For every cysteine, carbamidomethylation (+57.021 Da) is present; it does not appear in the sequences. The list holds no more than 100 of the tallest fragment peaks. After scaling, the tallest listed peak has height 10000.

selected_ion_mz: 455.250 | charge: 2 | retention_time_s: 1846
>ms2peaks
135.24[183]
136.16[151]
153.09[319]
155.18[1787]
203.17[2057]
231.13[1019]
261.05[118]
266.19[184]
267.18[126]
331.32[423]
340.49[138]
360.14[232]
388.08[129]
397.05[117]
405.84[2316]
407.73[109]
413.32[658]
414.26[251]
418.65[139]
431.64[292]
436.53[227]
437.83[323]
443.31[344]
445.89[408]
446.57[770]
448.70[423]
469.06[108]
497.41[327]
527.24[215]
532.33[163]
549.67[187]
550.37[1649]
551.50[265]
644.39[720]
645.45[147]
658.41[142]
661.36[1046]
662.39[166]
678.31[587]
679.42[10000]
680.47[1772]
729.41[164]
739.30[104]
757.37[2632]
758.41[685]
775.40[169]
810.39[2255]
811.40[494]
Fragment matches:
mz,ion
153.09,y1 +K(+6.02)
413.32,y3 +FI
550.37,y4 +H
679.42,y5 +E
810.39,y6 +M
405.84,y6++
231.13,b2 +VM
360.14,b3 +E
644.39,b5 +HF
757.37,b6 +I
661.36,y5-H2O
203.17,a2
414.26,y3 iso1
551.50,y4 iso1
645.45,b5 iso1
680.47,y5 iso1
758.41,b6 iso1
811.40,y6 iso1
Proposed peptide: VMEHFIK(+6.02)
P(correct): 99%
Elemental formula: C36[13C]6H66N10O10S
Theoretical neutral mass: 908.4885 Da
Backbone bonds with an ion: 6 of 6
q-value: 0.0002
Protein match: Endoplasmic reticulum chaperone BiP (Hspa5, P20029)
Residues: 263-269
Protein's organism: Mus musculus

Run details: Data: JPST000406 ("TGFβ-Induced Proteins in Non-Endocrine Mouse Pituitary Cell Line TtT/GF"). The sample material stems from Mus musculus. Experimental condition: strain: TtT/GF; material: cultured cells; silac mix: vehicle (light) and TGFβ (heavy); fraction: fraction 15. Proteins were subjected to digestion with trypsin. The peptides were measured on LTQ Orbitrap. Fragment tolerance: 0.5 m/z.